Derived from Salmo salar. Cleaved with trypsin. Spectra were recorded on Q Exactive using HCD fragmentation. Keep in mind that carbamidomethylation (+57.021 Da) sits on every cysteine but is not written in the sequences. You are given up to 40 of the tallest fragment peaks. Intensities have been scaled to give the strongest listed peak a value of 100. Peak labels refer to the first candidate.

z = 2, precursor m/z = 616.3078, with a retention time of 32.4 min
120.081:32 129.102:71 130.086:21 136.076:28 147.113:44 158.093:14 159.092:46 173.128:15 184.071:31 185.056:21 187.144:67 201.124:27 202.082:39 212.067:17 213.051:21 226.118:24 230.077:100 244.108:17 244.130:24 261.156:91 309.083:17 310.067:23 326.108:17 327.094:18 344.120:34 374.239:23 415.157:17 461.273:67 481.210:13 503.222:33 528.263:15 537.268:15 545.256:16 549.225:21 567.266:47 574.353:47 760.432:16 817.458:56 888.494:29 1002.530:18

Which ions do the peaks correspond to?
y(1) +K = 147.11; y(2) +N = 261.16; y(3) +I = 374.24; y(4) +S = 461.27; y(5) +L = 574.35; y(6) +W = 760.43; y(7) +G = 817.46; y(8) +A = 888.49; y(9) +N = 1002.53; b(2) +ND = 230.08; b(3) +N = 344.12; b(4) +A = 415.16; y(1)-18 = 129.10; y(1)-17 = 130.09; y(2)-17 = 244.13; b(2)-18 = 212.07; b(2)-17 = 213.05; b(3)-18 = 326.11; b(3)-17 = 327.09; a(2) = 202.08; internal LS-28 = 173.13; internal LS = 201.12; internal GW = 244.11; W immonium = 159.09

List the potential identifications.
NDNAGWLSINK
ID confidence: 99%
Other candidates: none

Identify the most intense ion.
The peak at m/z 230.077 is the ion b(2), which here means the first 2 residues (ND), charge 1+.

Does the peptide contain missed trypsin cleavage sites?
No site was missed.

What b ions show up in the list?
b2, b3 and b4.